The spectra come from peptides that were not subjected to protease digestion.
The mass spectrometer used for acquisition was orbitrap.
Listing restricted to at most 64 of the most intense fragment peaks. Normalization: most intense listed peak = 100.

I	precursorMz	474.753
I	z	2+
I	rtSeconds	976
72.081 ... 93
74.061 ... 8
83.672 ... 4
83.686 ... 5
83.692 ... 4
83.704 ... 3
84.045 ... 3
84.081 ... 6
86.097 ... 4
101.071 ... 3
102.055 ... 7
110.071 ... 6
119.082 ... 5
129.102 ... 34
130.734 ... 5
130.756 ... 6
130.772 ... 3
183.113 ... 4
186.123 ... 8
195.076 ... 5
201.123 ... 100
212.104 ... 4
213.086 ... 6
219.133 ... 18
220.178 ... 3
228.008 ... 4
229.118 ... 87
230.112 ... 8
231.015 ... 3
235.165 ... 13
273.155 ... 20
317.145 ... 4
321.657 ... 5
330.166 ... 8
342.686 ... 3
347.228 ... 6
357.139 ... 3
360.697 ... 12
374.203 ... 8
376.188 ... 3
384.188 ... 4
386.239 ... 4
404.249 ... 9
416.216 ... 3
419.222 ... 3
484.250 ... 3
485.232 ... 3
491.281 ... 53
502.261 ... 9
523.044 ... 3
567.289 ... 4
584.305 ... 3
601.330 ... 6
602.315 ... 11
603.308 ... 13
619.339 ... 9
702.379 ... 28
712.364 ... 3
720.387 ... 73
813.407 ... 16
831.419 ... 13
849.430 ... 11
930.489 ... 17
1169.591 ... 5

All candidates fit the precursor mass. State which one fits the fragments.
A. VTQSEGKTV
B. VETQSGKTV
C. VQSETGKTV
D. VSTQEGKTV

Which one? B, VETQSGKTV.

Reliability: very high
Ion assignments:
m/z 201.123: a2
m/z 72.081: Imm-V
m/z 229.118: b2
m/z 720.387: y7
m/z 491.281: y5
m/z 702.379: y7-H2O
m/z 273.155: SGK internal
m/z 219.133: y2
m/z 813.407: b8-H2O
m/z 831.419: b8
m/z 360.697: y7++
m/z 849.430: y8
m/z 602.315: y6-NH3
m/z 619.339: y6
m/z 404.249: y4
m/z 374.203: SGKT internal
m/z 330.166: b3
m/z 186.123: GK internal
m/z 230.112: TQ internal
m/z 74.061: Imm-T
m/z 102.055: Imm-E
m/z 347.228: y3
m/z 601.330: y6-H2O
m/z 84.081: Imm-K-NH3
m/z 317.145: TQS internal
m/z 212.104: TQ-H2O internal
m/z 386.239: y4-H2O
m/z 416.216: b8++
m/z 84.045: Imm-E-H2O
m/z 101.071: Imm-Q
m/z 712.364: b7-H2O